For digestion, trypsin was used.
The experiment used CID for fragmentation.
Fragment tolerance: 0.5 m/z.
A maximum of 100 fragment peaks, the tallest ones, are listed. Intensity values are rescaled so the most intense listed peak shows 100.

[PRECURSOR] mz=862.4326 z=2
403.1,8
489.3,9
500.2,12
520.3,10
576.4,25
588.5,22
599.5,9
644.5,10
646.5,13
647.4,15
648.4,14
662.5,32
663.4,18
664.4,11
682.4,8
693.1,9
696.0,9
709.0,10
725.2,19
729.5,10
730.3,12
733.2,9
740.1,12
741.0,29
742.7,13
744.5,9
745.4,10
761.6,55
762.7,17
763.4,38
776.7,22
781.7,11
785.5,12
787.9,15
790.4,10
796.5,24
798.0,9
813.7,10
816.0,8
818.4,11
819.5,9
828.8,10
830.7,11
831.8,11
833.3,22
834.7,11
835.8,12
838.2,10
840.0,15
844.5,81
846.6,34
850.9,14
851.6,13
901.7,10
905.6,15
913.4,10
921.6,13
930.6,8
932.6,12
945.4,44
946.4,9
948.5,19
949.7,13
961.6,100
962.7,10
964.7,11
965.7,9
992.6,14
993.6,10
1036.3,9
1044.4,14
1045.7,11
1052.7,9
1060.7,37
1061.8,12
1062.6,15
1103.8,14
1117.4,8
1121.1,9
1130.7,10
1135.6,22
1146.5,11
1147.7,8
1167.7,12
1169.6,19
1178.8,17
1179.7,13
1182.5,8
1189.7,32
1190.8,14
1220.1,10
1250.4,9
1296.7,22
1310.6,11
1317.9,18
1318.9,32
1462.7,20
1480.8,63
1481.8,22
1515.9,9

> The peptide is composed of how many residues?
Length: 16 residues.

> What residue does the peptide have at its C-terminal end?
K = lysine.

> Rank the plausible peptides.
DQYGAEVTVVTM(+15.99)GLPK
Assignment confidence: high

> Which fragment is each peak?
961.6 y9, 1480.8 y14, 761.6 y7, 763.4 b7, 1060.7 y10, 662.5 y6, 1189.7 y11, 1481.8 y14 13C, 663.4 y6 13C, 1317.9 y13, 762.7 y7 13C, 1062.6 b10, 647.4 b6-NH3, 1190.8 y11 13C, 1061.8 y10 13C, 1310.6 b12, 664.4 b6, 644.5 y6-H2O, 745.4 b7-H2O, 962.7 y9 13C, 744.5 y7-NH3